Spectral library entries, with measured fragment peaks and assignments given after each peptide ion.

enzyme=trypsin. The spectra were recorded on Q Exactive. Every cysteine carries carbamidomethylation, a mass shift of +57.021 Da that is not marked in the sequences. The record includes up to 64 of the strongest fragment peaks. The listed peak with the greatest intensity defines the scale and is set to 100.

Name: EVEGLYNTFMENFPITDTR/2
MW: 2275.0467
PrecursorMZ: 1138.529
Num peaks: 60
171.111 5 int(GL)
175.118 30 y1
183.076 3
183.111 18
183.147 7
187.070 24 int(EG)
197.127 4 int(IT-H2O)
199.070 4 int(TD-H2O)
200.137 3
201.085 5
201.121 20 a2
211.106 15 b2-H2O
215.138 4 int(IT)
216.096 9 int(NT)
217.080 4 int(TD)
228.133 5
229.117 21 b2
240.134 4
243.133 5
244.091 4 int(EN)
254.149 4
261.156 6
269.185 5
276.164 100 y2
278.112 8 int(YN)
286.138 5 int(VEG)
288.201 4
300.153 17 int(EGL)
340.147 7 b3-H2O
363.165 4 int(NTF)
379.158 5 int(YNT)
385.166 5
391.191 15 y3
397.168 22 b4-H2O
415.179 18 b4
429.191 6
486.229 4
492.237 31 y4
500.268 15 a5
510.249 15 b5-H2O
528.265 5 b5
605.325 5 y5
646.302 5
685.333 5
691.336 5
702.372 85 y6
788.367 5
849.439 23 y7
950.440 20
963.481 33 y8
1079.530 6
1092.515 29 y9
1223.569 41 y10
1353.583 6
1370.641 38 y11
1471.672 39 y12
1568.684 9 y13-NH3
1585.724 42 y13
1748.793 29 y14
1749.761 37
Confidence: 99%

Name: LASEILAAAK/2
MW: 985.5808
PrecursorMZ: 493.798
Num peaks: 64
155.081 6
157.133 95 a2
159.076 11 int(AS)
169.132 20
171.076 4
171.148 7
173.091 8
173.127 9
175.118 29
185.127 72 b2
187.143 8
189.086 13 int(SE-CO)
191.083 7
197.128 19
199.070 8 int(SE-H2O)
199.179 4
200.138 6 y2-H2O
201.122 9 y2-NH3
213.087 5
215.138 15 int(EI-CO)
217.080 28 int(SE)
218.149 19 y2
226.118 7
242.148 6
243.133 7 int(EI)
244.164 4 a3
254.149 7 b3-H2O
256.164 10 int(LAA)
270.107 9 int(ASE-H2O)
272.159 8 b3
288.117 6 int(ASE)
289.185 27 y3
298.211 6 int(ILA)
312.152 7 int(SEI-H2O)
327.201 7 int(LAAA)
330.164 22 int(SEI)
359.238 6
360.222 35 y4
383.190 9 b4-H2O
401.201 11 b4
443.245 13 int(SEIL)
472.237 11
473.306 39 y5
496.274 7 b5-H2O
514.286 14 b5
567.312 7
571.318 24
585.321 12
586.391 42 y6
617.359 6
623.271 16
656.364 6
688.388 4
689.342 8
715.433 17 y7
716.427 11
745.423 9
746.392 7
760.330 14
767.443 11
802.462 100 y8
855.486 8 y9-H2O
873.509 34 y9
874.502 23
Confidence: 99%

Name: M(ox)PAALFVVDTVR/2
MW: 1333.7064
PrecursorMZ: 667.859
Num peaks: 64
157.133 14
169.096 11
171.111 10
175.117 34 y1
181.095 29 b2-CH4SO
183.111 8
185.127 11
185.163 11
187.143 100
195.088 11
197.127 9
201.122 12
204.133 11
215.137 31
217.099 11 a2
224.101 7
229.116 12
233.163 11
234.121 17
240.132 17 int(PAA)
242.148 13
245.094 37 b2
249.121 8
250.116 13
252.132 19 b3-CH4SO
261.156 12
277.116 10
305.180 15
316.129 24 b3
318.146 12
323.170 9 b4-CH4SO
330.163 8
358.146 9
375.233 27 y3
387.164 24 b4
389.237 8
490.258 10 y4
559.340 9
566.289 14
589.326 25 y5
635.854 9 precursor-CH4SO^2+
636.359 15
648.345 11
649.348 17
650.338 8
681.310 15
688.394 32 y6
718.329 10
801.482 8
810.353 21
835.461 62 y7
877.462 11
941.394 16
948.544 47 y8
993.515 8
1003.549 11
1019.584 48 y9
1042.439 11
1090.620 25 y10
1094.560 13
1113.484 8
1118.566 25
1187.683 13
1188.667 10
Confidence: 99%

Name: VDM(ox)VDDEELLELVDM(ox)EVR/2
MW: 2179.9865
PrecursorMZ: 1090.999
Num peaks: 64
175.117 30 y1
182.043 6
201.121 6
215.101 10 b2
219.115 11 int(M(ox)V-CO)
228.132 6
247.109 9 int(M(ox)V)
263.067 29 int(DM(ox))
274.185 21 y2
298.137 16 b3-CH4SO
344.124 6 b3-H2O
362.135 100 b3
403.228 13 y3
415.198 7
433.209 13 a4
461.200 12 b4
477.162 24 int(DM(ox)VD)
486.264 19 y4-CH4SO
550.261 33 y4
576.226 13 b5
592.185 9
601.290 30 y5-CH4SO
609.251 6
665.286 53 y5
673.248 7 b6-H2O
690.352 18
691.253 9 b6
700.356 20 y6-CH4SO
721.230 7
764.353 34 y6
802.284 8 b7-H2O
813.443 25 y7-CH4SO
820.304 8 b7
850.272 8
877.438 46 y7
931.325 8 b8-H2O
942.482 37 y8-CH4SO
949.334 13 b8
963.359 10
988.459 7 y8-H2O
1006.478 56 y8
1044.410 6 b9-H2O
1055.570 40 y9-CH4SO
1062.418 12 b9
1119.563 56 y9
1168.651 26 y10-CH4SO
1175.515 8 b10
1232.644 37 y10
1297.702 18
1343.671 6 y11-H2O
1361.679 25 y11
1384.701 8
1426.760 11
1427.720 12
1490.723 13 y12
1541.754 13 y13-CH4SO
1542.755 14 y13-CH4SO 13C
1605.760 18 y13
1656.784 25 y14-CH4SO
1703.808 9
1720.774 28 y14
1721.789 33 y14 13C
1755.854 9 y15-CH4SO
1819.858 11 y15
Confidence: 99%